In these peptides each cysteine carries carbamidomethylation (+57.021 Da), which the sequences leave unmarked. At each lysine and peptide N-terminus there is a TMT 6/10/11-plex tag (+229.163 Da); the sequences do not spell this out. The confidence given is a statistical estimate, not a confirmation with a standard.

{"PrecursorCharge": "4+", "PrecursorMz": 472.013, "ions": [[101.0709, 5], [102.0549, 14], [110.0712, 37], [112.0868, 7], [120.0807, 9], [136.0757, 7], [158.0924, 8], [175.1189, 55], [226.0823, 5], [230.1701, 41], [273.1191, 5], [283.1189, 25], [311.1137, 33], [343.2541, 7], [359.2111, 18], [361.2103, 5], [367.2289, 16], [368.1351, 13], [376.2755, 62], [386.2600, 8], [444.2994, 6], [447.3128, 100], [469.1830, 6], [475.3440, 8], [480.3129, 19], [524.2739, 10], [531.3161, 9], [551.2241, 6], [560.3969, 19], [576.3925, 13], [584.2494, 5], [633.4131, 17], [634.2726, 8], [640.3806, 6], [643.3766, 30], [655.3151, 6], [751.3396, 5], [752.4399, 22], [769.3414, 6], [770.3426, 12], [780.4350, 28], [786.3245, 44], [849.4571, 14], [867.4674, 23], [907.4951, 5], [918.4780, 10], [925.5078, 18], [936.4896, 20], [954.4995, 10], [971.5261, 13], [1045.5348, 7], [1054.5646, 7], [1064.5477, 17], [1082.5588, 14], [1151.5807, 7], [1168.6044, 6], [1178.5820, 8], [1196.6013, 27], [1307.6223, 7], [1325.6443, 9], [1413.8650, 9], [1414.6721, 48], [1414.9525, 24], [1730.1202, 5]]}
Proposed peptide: HLYHSSQNELAK [confident, 99%]
Modifications: only the fixed ones | Elemental formula: C78[13C]8H135N21[15N]2O24 | Calculated monoisotopic mass: 1884.0259 Da | Explained intensity: 52% | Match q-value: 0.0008 | From protein: Golgin subfamily B member 1 (GOLGB1, Q14789) | Location: 2298-2309 | Organism: Homo sapiens
What each peak is:
- 101.0709: imm. Q
- 102.0549: imm. E
- 110.0712: imm. H
- 136.0757: imm. Y
- 230.1701: tag ion
- 367.2289: b1
- 376.2755: y1
- 447.3128: y2
- 480.3129: b2
- 560.3969: y3
- 643.3766: b3
- 752.4399: a4
- 780.4350: b4
- 849.4571: b5-H2O
- 867.4674: b5
- 936.4896: b6-H2O
- 954.4995: b6
- 1054.5646: a7
- 1064.5477: b7-H2O
- 1082.5588: b7
- 1168.6044: a8
- 1178.5820: b8-H2O
- 1196.6013: b8
- 1307.6223: b9-H2O
- 1325.6443: b9

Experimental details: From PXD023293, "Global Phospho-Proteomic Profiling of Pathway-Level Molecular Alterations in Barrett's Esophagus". Sample from Homo sapiens. Conditions of this sample: material: esophageal biopsy; multiplexed: Barrett's esophagus, paired adjacent normal and non-Barrett's control biopsies. Digestion was done with trypsin. These spectra were measured on Q Exactive HF-X. Fragment m/z values are singly charged equivalents where a charge could be assigned, and as recorded otherwise.